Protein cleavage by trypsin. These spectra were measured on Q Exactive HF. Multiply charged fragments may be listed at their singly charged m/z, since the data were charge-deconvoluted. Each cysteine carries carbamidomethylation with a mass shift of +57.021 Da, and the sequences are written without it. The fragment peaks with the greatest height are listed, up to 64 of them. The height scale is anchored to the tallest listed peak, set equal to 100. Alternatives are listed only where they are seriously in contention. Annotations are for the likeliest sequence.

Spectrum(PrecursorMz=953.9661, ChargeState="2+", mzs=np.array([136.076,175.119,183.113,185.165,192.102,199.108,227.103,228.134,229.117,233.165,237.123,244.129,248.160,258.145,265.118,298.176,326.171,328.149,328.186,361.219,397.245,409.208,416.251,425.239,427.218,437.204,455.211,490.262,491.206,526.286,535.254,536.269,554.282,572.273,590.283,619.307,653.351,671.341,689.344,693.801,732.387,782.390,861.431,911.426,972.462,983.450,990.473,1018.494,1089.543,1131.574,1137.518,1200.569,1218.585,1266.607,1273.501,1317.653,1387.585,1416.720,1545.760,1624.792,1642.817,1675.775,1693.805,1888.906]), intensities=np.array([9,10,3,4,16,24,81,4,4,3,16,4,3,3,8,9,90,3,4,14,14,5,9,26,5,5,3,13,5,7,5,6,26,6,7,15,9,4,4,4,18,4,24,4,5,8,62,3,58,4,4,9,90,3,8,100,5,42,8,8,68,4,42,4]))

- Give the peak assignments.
  y1 +R 175.12
y3 +SV 361.22
y4 +E 490.26
y5 +E 619.31
y6 +L 732.39
y7 +E 861.43
y8 +E 990.47
y9 +V 1089.54
y10 +E 1218.59
y11 +V 1317.65
y12 +V 1416.72
y13 +E 1545.76
y14 +P 1642.82
b2 +YT 265.12
b5 +PEV 590.28
b6 +V 689.34
y8-H2O 972.46
y9-H2O^2+ 536.27
y10-H2O 1200.57
y14-H2O 1624.79
b5-H2O 572.27
b6-H2O 671.34
a2 237.12
int. TP 199.11
int. PE 227.10
int. EV 229.12
int. PEV 326.17
int. TPE 328.15
int. EVV 328.19
int. PEVV 425.24
int. TPEV 427.22
int. PEVVE 554.28
int. PEVVEV 653.35
imm(Y) 136.08

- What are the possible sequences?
  YTPEVVEVEELEESVR (confidence 99%)